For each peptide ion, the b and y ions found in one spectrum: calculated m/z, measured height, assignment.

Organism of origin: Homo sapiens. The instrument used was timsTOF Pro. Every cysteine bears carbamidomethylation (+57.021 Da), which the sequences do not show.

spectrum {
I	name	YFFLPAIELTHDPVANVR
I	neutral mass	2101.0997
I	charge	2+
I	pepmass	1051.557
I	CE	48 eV
m/z           интенсивность отнесение
=========================================
274.187       1797          y(2)
311.139       5234          b(2)
458.207       6952          b(3)
459.267       3359          y(4)
571.292       7655          b(4)
655.389       9999          y(6)
668.344       3515          b(5)
739.381       5156          b(6)
770.416       1797          y(7)
852.465       3359          b(7)
907.474       4765          y(8)
981.508       2265          b(8)
1008.522      5156          y(9)
1121.606      4921          y(10)
1250.649      2344          y(11)
1434.770      1562          y(13)
}

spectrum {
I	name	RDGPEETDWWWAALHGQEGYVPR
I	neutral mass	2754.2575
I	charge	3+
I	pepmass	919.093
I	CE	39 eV
m/z           интенсивность отнесение
=========================================
371.240       9999          y(3)
555.252       4855          b(5)
785.342       6430          b(7)
857.386       4284          b(14)²⁺
905.448       3000          y(8)
925.916       4855          b(15)²⁺
954.427       3571          b(16)²⁺
1018.456      3142          b(17)²⁺
1042.506      3857          y(9)
1086.449      6284          b(9)
1155.591      3286          y(10)
}

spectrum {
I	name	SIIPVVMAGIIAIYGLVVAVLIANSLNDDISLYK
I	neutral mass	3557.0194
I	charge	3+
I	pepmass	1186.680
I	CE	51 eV
m/z           интенсивность отнесение
=========================================
201.123       6415          b(2)
310.176       8959          y(2)
314.207       6699          b(3)
411.260       5283          b(4)
423.260       7358          y(3)
510.292       9999          y(4)
510.329       8866          b(5)
609.397       6039          b(6)
623.376       3962          y(5)
641.320       4433          y(11)²⁺
676.838       6318          y(12)²⁺
738.403       4621          y(6)
740.438       6225          b(7)
789.922       2641          y(14)²⁺
811.475       6415          b(8)
853.430       3867          y(7)
868.496       8398          b(9)
874.975       5283          y(16)²⁺
924.509       2546          y(17)²⁺
967.473       8490          y(8)
981.580       2829          b(10)
1080.557      4150          y(9)
1094.664      2737          b(11)
1140.628      3300          y(21)²⁺
1165.701      2452          b(12)
1167.589      2170          y(10)
1278.785      6039          b(13)
1281.632      4340          y(11)
1352.669      7074          y(12)
1465.753      5000          y(13)
}

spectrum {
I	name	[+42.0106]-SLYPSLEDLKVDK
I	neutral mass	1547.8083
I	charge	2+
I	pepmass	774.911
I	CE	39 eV
m/z           интенсивность отнесение
=========================================
243.134       4472          b(2)
361.208       3115          y(3)
406.197       2563          b(3)
489.303       2815          y(4)
503.250       2915          b(4)
590.282       503           b(5)
602.387       1306          y(5)
703.366       503           b(6)
717.414       2915          y(6)
846.457       1959          y(7)
959.541       1256          y(8)
1046.573      3266          y(9)
1143.626      9999          y(10)
1306.689      1859          y(11)
}

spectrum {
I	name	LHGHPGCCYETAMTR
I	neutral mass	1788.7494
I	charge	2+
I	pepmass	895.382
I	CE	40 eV
m/z           интенсивность отнесение
=========================================
251.150       5947          b(2)
276.167       3418          y(2)
308.172       4177          b(3)
445.231       5698          b(4)
478.244       9999          y(4)
579.292       5571          y(5)
599.305       5571          b(6)
759.336       1393          b(7)
1211.472      3037          b(10)
1345.533      5825          y(11)
1482.592      2531          y(12)
}

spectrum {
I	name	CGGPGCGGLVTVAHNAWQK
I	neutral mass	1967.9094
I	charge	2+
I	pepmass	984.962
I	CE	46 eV
m/z           интенсивность отнесение
=========================================
275.081       9809          b(3)
429.155       6152          b(5)
461.251       4807          y(3)
532.288       7499          y(4)
589.186       8075          b(6)
646.207       4614          b(7)
646.331       8075          y(5)
703.229       8271          b(8)
783.390       9037          y(6)
816.313       9423          b(9)
854.427       7690          y(7)
915.381       8847          b(10)
953.495       9999          y(8)
1054.543      1922          y(9)
1115.497      4423          b(12)
1323.717      9809          y(12)
1540.769      7114          y(14)
1694.843      2115          y(16)
}

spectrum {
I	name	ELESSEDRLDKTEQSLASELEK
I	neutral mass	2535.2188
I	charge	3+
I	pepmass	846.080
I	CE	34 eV
m/z           интенсивность отнесение
=========================================
276.155       1704          y(2)
389.239       2954          y(3)
518.282       2500          y(4)
567.288       4318          y(10)²⁺
605.314       8520          y(5)
676.351       8979          y(6)
681.859       5908          y(12)²⁺
739.373       7499          y(13)²⁺
789.435       3408          y(7)
873.965       2500          y(15)²⁺
876.467       3296          y(8)
931.479       4658          y(16)²⁺
946.411       1136          b(8)
996.000       5683          y(17)²⁺
1004.526      5112          y(9)
1009.979      3750          b(18)²⁺
1039.516      2500          y(18)²⁺
1059.495      1136          b(9)
1074.501      5795          b(19)²⁺
1083.032      9999          y(19)²⁺
1133.568      2614          y(10)
1147.553      2727          y(20)²⁺
1195.564      3523          b(21)²⁺
}

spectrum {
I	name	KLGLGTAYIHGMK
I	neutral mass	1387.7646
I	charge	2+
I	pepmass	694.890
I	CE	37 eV
m/z           интенсивность отнесение
=========================================
242.186       5000          b(2)
278.153       4729          y(2)
335.175       5000          y(3)
412.292       7704          b(4)
472.234       9999          y(4)
570.361       4460          b(6)
585.318       6757          y(5)
641.398       9730          b(7)
748.381       7026          y(6)
819.418       5541          y(7)
917.545       5136          b(9)
920.466       5673          y(8)
977.487       2973          y(9)
1054.604      6757          b(10)
1090.571      2973          y(10)
1111.626      2837          b(11)
1147.593      2702          y(11)
1260.677      1351          y(12)
}

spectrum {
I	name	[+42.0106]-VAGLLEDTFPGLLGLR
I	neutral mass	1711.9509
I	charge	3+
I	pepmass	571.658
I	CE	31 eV
m/z           интенсивность отнесение
=========================================
270.145       2815          b(3)
383.229       5825          b(4)
496.313       3496          b(5)
544.809       9999          y(10)²⁺
609.330       3591          y(11)²⁺
625.356       5727          b(6)
665.872       4174          y(12)²⁺
740.383       1165          b(7)
1088.610      6796          y(10)
1217.652      971           y(11)
}

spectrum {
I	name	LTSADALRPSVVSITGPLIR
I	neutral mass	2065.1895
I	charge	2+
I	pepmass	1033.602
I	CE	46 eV
m/z           интенсивность отнесение
=========================================
488.235       7841          b(5)
656.409       4118          y(6)
828.457       9999          b(8)
856.525       5292          y(8)
955.594       7255          y(9)
1054.662      8236          y(10)
1238.747      1960          y(12)
}

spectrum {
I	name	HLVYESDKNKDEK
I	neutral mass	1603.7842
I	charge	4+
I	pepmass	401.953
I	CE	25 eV
m/z           интенсивность отнесение
=========================================
251.150       5493          b(2)
276.155       5082          y(2)
350.219       7460          b(3)
381.211       5654          y(6)²⁺
391.182       6967          y(3)
482.241       5493          y(8)²⁺
513.282       9999          b(4)
519.277       4343          y(4)
546.762       3525          y(9)²⁺
628.294       5981          y(10)²⁺
633.320       3935          y(5)
642.325       3935          b(5)
665.325       3195          b(11)²⁺
761.415       2376          y(6)
876.442       3769          y(7)
}

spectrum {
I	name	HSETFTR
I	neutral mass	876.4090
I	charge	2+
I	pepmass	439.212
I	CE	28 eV
m/z           интенсивность отнесение
=========================================
225.098       1680          b(2)
276.167       1800          y(2)
423.235       1319          y(3)
455.188       2280          b(4)
524.283       1999          y(4)
602.257       4680          b(5)
653.325       3159          y(5)
740.357       9999          y(6)
}

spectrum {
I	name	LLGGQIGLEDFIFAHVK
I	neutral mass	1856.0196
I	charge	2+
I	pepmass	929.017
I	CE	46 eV
m/z           интенсивность отнесение
=========================================
227.175       7714          b(2)
341.218       7143          b(4)
383.240       9999          y(3)
454.277       3571          y(4)
469.277       6284          b(5)
582.361       3999          b(6)
601.346       9857          y(5)
639.382       3286          b(7)
714.430       3427          y(6)
861.498       7714          y(7)
976.525       8998          y(8)
996.536       4570          b(10)
1143.604      1428          b(11)
1218.652      4570          y(10)
1275.673      5571          y(11)
1388.757      3427          y(12)
}

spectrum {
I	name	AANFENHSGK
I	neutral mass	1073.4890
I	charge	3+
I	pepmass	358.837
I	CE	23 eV
m/z           интенсивность отнесение
=========================================
404.193       9999          b(4)
409.693       6855          y(7)²⁺
428.225       6630          y(4)
542.268       6855          y(5)
671.311       4831          y(6)
818.379       3596          y(7)
}